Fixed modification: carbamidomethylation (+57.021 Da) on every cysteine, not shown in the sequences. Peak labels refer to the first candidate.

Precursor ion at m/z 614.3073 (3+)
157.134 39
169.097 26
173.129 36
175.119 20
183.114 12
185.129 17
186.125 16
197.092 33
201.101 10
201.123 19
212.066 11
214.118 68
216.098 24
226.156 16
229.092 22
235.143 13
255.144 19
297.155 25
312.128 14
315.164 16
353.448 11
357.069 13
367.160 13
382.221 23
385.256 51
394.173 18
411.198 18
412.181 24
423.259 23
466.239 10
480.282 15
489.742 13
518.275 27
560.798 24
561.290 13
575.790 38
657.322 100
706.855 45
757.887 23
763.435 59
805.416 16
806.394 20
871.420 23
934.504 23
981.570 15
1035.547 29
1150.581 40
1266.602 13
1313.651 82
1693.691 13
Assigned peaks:
657.322 → y11++
214.118 → b2
763.435 → y6
706.855 → y12++
1150.581 → y10
575.790 → y10++
173.129 → int(TV-CO)
197.092 → b2-NH3
1035.547 → y9
518.275 → y9++
297.155 → int(NTV-H2O)
216.098 → int(NT)
412.181 → b4-NH3
871.420 → y15++
934.504 → y8
423.259 → y3
382.221 → y6++
229.092 → int(NN)
201.123 → int(TV)
411.198 → b4-H2O
186.125 → a2
226.156 → int(PK)
315.164 → int(NTV)
183.114 → int(TV-H2O)
Proposed peptide: VNNTVYDTGNPKDYLK
Confidence: firm, 99%
Runners-up: none close
Theoretical neutral mass: 1839.9003 Da
Backbone bonds with an ion: 9 of 15
Species: Aquifex aeolicus
Precursor neutral mass: 1839.900 Da
Stretches of unproven order: N3-T4, G9-N10, P11-D13, Y14-K16

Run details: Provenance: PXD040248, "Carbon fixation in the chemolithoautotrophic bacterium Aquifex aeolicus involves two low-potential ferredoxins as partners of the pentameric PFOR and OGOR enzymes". The sample is from Aquifex aeolicus. Conditions of this sample: strain: VF5; material: cells; medium: SME mineral medium with H2/CO2 and thiosulfate; time: late exponential phase; extract: soluble fraction. Cleavage enzyme: trypsin. Note that the data were acquired on Q Exactive with HCD fragmentation.